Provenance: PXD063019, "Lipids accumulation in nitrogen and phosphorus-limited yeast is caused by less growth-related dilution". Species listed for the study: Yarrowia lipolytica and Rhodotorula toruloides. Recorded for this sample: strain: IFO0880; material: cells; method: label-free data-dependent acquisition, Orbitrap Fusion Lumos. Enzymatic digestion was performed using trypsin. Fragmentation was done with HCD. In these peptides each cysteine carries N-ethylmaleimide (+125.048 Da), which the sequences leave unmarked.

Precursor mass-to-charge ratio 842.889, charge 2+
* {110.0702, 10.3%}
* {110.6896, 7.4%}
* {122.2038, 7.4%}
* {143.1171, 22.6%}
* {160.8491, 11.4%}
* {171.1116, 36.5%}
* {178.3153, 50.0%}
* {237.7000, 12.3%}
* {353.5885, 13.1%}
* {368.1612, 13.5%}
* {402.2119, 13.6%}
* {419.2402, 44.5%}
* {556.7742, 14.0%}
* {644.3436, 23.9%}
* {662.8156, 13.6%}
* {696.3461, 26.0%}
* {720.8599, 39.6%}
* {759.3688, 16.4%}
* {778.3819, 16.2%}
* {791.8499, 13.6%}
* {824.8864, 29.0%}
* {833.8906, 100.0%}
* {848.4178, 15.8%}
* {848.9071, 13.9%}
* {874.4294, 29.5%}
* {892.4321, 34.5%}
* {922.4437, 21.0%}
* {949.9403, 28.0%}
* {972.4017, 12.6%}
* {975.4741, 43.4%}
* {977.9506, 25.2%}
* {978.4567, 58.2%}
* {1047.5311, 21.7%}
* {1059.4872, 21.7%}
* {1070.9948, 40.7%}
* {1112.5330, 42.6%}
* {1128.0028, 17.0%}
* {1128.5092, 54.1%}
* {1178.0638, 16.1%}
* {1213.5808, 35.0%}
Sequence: EDVQTHTQCVPFR
Match confidence: confident
Calculated mass: 1683.7675 Da
Explained intensity: 38%
Cleavages seen: 7 of 12
Precursor neutral mass: 1683.763 Da
Cleavage: one end was not made by the enzyme
Order not fixed by the main ion series: V3-Q4, Q8-V10, P11-R13
Marked peaks:
419.2402  y3 +PFR
874.4294  y6 +QCV
975.4741  y7 +T
1112.5330  y8 +H
556.7742  y8^2
1213.5808  y9 +T
720.8599  y11^2 +VQ
778.3819  y12^2 +D
402.2119  y3-17
662.8156  y10-17^2
833.8906  precursor-18^2
110.0702  immonium H